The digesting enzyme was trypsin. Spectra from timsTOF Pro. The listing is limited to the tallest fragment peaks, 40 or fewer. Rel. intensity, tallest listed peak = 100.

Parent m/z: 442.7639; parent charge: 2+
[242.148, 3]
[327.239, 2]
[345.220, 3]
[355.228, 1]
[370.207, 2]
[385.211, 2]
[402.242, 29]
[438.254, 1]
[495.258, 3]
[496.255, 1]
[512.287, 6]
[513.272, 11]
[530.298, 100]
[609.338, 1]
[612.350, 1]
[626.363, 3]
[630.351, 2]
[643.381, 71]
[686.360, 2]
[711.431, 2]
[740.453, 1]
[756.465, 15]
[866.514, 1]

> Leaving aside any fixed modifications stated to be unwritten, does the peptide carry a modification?
No modification to report.

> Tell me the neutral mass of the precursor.
Multiplying (m/z − 1.00728) by 2 gives a neutral mass of 883.513 Da.

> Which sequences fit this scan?
GALIQGVAR (0.99)

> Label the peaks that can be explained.
345.220 y3+; 402.242 y4+; 530.298 y5+; 643.381 y6+; 756.465 y7+; 242.148 b3+; 355.228 b4+; 385.211 y4-NH3+; 513.272 y5-NH3+

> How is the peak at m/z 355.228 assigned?
mz=355.228; ion=b4+; description=the first 4 residues (GALI), charge 1+

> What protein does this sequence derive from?
ATP synthase subunit 9, mitochondrial (PDIGIT_LOCUS383, A0A9W4XD21), residues 104 to 112.

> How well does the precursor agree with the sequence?
Calculation gives m/z 442.7693, hence an error of -12.1 ppm.

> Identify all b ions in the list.
b3 and b4.